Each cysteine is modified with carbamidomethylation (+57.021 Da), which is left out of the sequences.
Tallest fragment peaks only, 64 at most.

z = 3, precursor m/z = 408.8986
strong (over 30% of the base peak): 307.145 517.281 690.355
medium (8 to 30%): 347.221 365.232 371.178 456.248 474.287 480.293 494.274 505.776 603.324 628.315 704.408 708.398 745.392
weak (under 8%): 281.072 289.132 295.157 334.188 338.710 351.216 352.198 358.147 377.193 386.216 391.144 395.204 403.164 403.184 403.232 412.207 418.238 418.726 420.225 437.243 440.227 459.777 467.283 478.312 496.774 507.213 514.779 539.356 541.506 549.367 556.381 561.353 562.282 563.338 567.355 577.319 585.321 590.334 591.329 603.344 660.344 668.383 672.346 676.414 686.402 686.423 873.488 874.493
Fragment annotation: 307.145 [y2 +CK] | 420.225 [y3 +I] | 517.281 [y4 +P] | 745.392 [y6 +VE] | 873.488 [y7 +K] | 437.243 [y7^2] | 505.776 [y8^2 +H] | 352.198 [b3 +TIH] | 480.293 [b4 +K] | 708.398 [b6 +VE] | 403.232 [b7^2 +P] | 459.777 [b8^2 +I] | 289.132 [y2-18] | 628.315 [y5-18] | 496.774 [y8-18^2] | 334.188 [b3-18] | 561.353 [b5-18] | 365.232 [int. HKV] | 371.178 [int. PIC] | 478.312 [int. IHKV] | 494.274 [int. HKVE] | 874.493 [y7 iso1]
First choice: TIHKVEPICK - 50%; or TIHKVEPLCK - 50%
The I/L forms fit the peaks equally well.

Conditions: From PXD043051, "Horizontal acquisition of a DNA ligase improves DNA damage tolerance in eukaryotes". The specimen is from Adineta vaga. Experimental condition: material: whole animal soluble protein extract. Proteins were subjected to digestion with trypsin. Analysis was carried out on timsTOF Pro.